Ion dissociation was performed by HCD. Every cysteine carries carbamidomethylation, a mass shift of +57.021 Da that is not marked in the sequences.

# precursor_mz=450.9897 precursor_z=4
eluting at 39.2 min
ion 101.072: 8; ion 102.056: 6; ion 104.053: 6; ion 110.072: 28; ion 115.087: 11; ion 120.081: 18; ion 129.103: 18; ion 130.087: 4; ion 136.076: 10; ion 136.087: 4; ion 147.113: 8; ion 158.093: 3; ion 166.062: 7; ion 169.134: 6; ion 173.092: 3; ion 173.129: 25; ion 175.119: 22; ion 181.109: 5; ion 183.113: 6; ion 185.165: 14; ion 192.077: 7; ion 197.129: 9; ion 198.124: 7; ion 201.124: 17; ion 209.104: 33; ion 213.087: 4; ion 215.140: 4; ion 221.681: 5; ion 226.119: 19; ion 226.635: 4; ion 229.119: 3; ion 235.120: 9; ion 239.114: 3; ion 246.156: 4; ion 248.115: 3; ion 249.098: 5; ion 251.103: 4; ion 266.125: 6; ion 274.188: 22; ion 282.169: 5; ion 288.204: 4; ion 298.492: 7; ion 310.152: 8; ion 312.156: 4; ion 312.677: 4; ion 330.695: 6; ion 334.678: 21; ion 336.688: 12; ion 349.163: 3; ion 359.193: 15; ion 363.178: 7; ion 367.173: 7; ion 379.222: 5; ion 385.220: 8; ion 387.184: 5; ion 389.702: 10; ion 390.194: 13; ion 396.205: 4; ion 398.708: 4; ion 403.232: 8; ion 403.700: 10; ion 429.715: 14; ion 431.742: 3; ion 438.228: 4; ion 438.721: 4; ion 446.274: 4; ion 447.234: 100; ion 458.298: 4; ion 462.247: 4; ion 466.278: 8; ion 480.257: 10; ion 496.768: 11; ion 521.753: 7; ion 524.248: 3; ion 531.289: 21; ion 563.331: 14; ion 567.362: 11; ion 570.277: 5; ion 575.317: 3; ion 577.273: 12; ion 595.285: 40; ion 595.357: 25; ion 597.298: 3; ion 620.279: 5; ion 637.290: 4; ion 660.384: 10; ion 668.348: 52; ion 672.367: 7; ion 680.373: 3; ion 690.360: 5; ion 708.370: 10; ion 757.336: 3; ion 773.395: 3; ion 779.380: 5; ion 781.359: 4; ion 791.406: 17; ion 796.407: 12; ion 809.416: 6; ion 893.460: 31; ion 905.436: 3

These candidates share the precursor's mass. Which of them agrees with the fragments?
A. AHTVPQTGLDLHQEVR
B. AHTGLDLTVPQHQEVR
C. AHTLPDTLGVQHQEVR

Option B. Matched b and y ions: 8 for A, 19 for B and 10 for C.

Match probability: 99%
Peaks accounted for:
101.072 immonium Q
102.056 immonium E
110.072 immonium H
158.093 y1-NH3
169.134 int(VP-CO)
173.129 int(TV-CO)
175.119 y1
181.109 a2
183.113 int(TV-H2O)
197.129 int(VP)
198.124 int(PQ-CO)
201.124 int(TV)
209.104 b2
215.140 int(LT)
226.119 int(PQ)
229.119 int(LD)
239.114 int(HT)
266.125 int(QH)
274.188 y2
298.492 y7^3
310.152 b3
334.678 y5^2
349.163 b4-H2O
363.178 int(PQH)
367.173 b4
385.220 y3-H2O
389.702 y6-H2O^2
390.194 y6-NH3^2
396.205 b8-H2O^2
398.708 y6^2
403.232 y3
438.228 y7-H2O^2
438.721 y7-NH3^2
447.234 y7^2
462.247 b5-H2O
480.257 b5
496.768 y8^2
531.289 y4
577.273 b6-H2O
595.285 b6
620.279 int(PQHQE)
668.348 y5
680.373 a7
690.360 b7-H2O
708.370 b7
779.380 y6-NH3
791.406 b8-H2O
796.407 y6
809.416 b8
893.460 y7